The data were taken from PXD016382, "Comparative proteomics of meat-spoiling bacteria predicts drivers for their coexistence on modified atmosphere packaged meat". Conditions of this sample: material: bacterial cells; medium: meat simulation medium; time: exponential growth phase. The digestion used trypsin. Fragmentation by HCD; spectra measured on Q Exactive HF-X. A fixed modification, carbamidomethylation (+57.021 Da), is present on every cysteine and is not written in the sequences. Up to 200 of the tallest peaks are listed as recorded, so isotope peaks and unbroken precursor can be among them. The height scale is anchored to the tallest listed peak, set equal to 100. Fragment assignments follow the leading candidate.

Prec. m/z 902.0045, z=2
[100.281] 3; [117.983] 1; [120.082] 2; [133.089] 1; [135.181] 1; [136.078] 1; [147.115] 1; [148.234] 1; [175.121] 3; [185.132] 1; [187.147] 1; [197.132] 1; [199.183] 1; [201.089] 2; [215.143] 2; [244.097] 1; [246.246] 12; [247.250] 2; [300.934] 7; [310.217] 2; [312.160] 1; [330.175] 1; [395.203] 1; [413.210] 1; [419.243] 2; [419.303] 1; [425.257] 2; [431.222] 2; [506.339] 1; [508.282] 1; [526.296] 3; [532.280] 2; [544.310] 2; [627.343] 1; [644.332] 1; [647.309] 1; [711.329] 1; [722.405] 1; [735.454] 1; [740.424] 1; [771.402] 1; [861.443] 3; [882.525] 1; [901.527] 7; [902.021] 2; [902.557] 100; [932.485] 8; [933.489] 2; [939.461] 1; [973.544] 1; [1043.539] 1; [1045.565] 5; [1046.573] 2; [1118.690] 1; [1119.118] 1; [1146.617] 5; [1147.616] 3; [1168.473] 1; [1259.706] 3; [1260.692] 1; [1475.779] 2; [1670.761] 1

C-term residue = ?
R = arginine.

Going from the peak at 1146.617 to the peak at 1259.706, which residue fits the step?
With a residue mass of 113.084, leucine or isoleucine (L/I) matches the gap of 113.089.

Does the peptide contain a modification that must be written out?
No, none.

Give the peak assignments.
y1: 175.121
a2: 187.147
b2-H2O: 197.132
b2: 215.143
b3-H2O: 310.217
TLSE internal: 431.222
b5-H2O: 526.296
y4: 532.280
b5: 544.310
y5: 647.309
b7-H2O: 740.424
y7: 861.443
y8: 932.485
y8 isotope: 933.489
y9: 1045.565
y9 isotope: 1046.573
y10: 1146.617
y10 isotope: 1147.616
y11: 1259.706
y13: 1475.779

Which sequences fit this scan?
ITLSEITIATIDEIDR
Confidence: confident

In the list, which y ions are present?
y1, y4, y5, y7, y8, y9, y10, y11 and y13.